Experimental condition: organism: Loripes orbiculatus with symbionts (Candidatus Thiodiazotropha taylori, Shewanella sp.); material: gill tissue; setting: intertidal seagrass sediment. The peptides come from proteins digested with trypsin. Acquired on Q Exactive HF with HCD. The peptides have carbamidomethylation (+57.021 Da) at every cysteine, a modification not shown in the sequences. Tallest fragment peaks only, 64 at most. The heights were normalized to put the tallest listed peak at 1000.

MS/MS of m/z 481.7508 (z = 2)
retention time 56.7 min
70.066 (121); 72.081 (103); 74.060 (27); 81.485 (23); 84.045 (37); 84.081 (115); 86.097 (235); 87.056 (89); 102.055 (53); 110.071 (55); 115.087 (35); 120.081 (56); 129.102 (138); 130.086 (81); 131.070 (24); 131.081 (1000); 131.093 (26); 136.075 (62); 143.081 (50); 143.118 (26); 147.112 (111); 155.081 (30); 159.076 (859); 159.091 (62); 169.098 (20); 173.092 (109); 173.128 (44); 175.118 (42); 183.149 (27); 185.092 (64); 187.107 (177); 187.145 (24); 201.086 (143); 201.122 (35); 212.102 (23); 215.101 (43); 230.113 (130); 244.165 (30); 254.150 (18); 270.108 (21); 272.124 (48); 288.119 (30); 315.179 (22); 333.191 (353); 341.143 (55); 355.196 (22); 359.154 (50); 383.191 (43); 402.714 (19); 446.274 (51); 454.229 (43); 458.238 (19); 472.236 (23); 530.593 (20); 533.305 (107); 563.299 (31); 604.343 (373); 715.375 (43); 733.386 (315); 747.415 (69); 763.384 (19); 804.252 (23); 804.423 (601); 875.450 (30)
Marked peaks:
immonium E-H2O	84.045
immonium K-NH3	84.081
immonium L/I	86.097
immonium E	102.055
internal AA-CO	115.087
y1-H2O	129.102
y1-NH3	130.086
a2	131.081
internal AA	143.081
y1	147.112
b2	159.076
immonium W	159.091
internal AE-CO	173.092
internal SI-CO	173.128
internal AE	201.086
internal SI	201.122
b3-H2O	212.102
b3	230.113
internal EAS-H2O	270.108
internal AAE	272.124
internal EAS	288.119
y2-H2O	315.179
y2	333.191
b4-H2O	341.143
b4	359.154
y7++	402.714
y3	446.274
internal ASIW	458.238
y4	533.305
y5	604.343
y6-H2O	715.375
y6	733.386
y7	804.423
Proposed sequence: SAAEASIWK
Probability correct: 0.99
PTMs: none; Elemental formula: C43H67N11O14; Error: +0.2 ppm; Explained intensity: 79%; Bond coverage: 7 of 8; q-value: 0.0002; Stretches of unproven order: S1-A2